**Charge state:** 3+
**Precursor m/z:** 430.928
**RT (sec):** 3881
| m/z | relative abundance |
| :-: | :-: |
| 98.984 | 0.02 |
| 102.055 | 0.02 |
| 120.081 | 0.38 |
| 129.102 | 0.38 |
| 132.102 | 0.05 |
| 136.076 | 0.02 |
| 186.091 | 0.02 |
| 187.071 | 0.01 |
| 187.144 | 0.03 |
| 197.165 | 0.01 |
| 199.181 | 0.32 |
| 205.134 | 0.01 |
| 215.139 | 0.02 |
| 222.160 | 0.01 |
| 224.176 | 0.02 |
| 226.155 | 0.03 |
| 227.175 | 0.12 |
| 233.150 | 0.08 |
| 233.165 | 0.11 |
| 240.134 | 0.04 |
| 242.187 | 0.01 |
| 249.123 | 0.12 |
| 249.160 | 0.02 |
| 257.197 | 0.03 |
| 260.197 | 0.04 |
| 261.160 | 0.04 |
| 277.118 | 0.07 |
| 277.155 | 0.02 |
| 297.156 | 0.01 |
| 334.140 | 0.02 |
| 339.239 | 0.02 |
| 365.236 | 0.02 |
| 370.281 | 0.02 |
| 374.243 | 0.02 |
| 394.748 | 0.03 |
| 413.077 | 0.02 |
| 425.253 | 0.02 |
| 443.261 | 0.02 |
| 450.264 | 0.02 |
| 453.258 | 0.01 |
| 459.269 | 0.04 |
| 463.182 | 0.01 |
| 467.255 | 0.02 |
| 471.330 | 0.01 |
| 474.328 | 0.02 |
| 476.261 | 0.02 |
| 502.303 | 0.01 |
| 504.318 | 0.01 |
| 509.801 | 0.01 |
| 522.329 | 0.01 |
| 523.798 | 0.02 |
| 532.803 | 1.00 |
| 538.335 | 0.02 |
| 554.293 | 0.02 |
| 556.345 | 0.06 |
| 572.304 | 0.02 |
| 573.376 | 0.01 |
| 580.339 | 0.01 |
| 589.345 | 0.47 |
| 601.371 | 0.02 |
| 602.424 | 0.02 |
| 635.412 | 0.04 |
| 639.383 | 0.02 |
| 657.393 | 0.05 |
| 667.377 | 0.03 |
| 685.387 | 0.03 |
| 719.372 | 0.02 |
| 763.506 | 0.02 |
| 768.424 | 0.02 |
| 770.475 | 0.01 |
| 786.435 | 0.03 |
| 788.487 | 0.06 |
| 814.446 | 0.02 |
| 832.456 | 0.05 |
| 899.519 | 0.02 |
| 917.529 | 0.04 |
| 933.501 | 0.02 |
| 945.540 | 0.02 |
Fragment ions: 102.055 imm E; 120.081 imm F; 132.102 y1; 187.071 int. EG; 199.181 a2; 215.139 y2-H2O; 227.175 b2; 233.150 y2; 233.165 int. LF-CO; 242.187 int. KI; 249.123 int. FE-CO; 257.197 int. KK; 261.160 int. LF; 277.118 int. FE; 334.140 int. FEG; 370.281 int. KKI; 374.243 b3; 394.748 y7(2+); 425.253 parent-NH3(3+); 443.261 int. GEKK; 450.264 y8-H2O(2+); 459.269 y8(2+); 463.182 int. FEGE; 471.330 int. KKIT; 474.328 y4; 523.798 y9-H2O(2+); 532.803 y9(2+); 580.339 b10(2+); 589.345 y10(2+); 602.424 y5; 770.475 y7-H2O; 788.487 y7; 899.519 y8-H2O; 917.529 y8; 945.540 b8
Candidates:
- LLFEGEKKITI 0.99
Modifications: none
Molecular formula: C61H103N13O17
Monoisotopic mass: 1289.7595 Da
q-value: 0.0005
Protein's organism: Homo sapiens
Residues whose order the peaks leave open: G5-E6

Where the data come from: The sample is from Homo sapiens. The sample: run type: fraction series; strain: SK-N-MC expressing HLA-A*02:01; material: cells; health: Ewing sarcoma; treatment: interferon gamma; dose: 100 IU/mL; time: 24 h; extract: HLA class I peptides (bb7.2 immunoprecipitation); fraction: 6. No protease step here; the peptides were measured undigested. The instrument in this experiment was Orbitrap Fusion; ions were fragmented by HCD.